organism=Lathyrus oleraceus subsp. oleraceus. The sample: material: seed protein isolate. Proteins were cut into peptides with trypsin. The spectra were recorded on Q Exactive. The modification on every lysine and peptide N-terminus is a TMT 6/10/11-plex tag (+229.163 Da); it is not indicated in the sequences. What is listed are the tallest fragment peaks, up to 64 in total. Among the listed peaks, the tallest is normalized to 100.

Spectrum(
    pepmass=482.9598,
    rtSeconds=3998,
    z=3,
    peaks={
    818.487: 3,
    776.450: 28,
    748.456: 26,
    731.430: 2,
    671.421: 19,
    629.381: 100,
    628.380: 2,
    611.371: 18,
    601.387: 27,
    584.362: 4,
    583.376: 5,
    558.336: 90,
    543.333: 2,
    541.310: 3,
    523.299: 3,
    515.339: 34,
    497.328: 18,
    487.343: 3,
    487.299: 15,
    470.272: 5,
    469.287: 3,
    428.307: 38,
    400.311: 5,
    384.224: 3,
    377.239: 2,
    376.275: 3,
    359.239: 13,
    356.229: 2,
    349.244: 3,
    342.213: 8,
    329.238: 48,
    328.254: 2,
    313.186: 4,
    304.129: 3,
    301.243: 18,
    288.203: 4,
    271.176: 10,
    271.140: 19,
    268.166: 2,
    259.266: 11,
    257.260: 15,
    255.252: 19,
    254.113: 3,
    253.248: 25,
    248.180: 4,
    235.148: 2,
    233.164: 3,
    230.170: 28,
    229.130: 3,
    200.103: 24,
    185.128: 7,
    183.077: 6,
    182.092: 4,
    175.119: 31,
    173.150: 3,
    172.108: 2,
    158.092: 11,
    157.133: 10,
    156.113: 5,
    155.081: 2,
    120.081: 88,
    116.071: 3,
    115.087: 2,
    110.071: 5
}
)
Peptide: VVSNFIAQAIR
Confidence: moderate
Alternative assignments: VVSNFIAQALR, very low
The sequence fits with Ile and with Leu.
Peak identities for the first candidate: imm(F) (120.081), int(IA-CO) (157.133), y1-NH3 (158.092), int(AQ-CO) (172.108), y1 (175.119), int(IA) (185.128), int(AQ) (200.103), tag ion (230.170), int(AQA) (271.140), y2-NH3 (271.176), y2 (288.203), a1 (301.243), int(IAQ) (313.186), b1 (329.238), y3-NH3 (342.213), y3 (359.239), int(IAQA) (384.224), a2 (400.311), b2 (428.307), y4-H2O (469.287), y4-NH3 (470.272), y4 (487.299), a3 (487.343), b3-H2O (497.328), b3 (515.339), y5-NH3 (541.310), y5 (558.336), a4 (601.387), b4-H2O (611.371), b4 (629.381), y6 (671.421), a5 (748.456), b5 (776.450), y7 (818.487)